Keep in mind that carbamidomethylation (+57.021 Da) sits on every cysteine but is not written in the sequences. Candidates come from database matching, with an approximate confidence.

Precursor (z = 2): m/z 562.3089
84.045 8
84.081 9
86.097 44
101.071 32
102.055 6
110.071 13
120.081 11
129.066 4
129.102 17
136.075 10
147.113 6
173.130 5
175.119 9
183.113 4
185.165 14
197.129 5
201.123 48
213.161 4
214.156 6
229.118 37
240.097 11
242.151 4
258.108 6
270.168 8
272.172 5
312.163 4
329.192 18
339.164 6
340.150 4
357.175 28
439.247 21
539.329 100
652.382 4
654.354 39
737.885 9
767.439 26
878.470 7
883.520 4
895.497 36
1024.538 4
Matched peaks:
175.119 → y1
272.172 → y2
329.192 → y3
539.329 → y5
270.168 → y5++
654.354 → y6
767.439 → y7
895.497 → y8
1024.538 → y9
229.118 → b2
357.175 → b3
312.163 → y3-NH3
878.470 → y8-NH3
439.247 → y8-H2O++
339.164 → b3-H2O
340.150 → b3-NH3
201.123 → a2
214.156 → internal QI-CO
240.097 → internal EQ-H2O
242.151 → internal QI
258.108 → internal EQ
84.045 → E-H2O immonium
86.097 → L/I immonium
101.071 → Q immonium
102.055 → E immonium
Top candidate: VEQIDPLGPR
ID confidence: very high
Modifications: none | Calculated monoisotopic mass: 1122.6033 Da | Mass error: -0.1 ppm | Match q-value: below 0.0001 | Protein match: Kelch-like protein diablo (A0A7M7Q1C6) | Organism: Nasonia vitripennis | Stretches of unproven order: P6-L7

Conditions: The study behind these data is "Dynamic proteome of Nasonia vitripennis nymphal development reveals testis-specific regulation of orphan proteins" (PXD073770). organism=Nasonia vitripennis. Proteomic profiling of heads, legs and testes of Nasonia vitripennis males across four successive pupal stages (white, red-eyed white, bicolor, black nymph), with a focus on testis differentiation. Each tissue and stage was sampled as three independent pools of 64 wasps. Protein digestion was performed with trypsin. Note that the instrument was Q Exactive HF.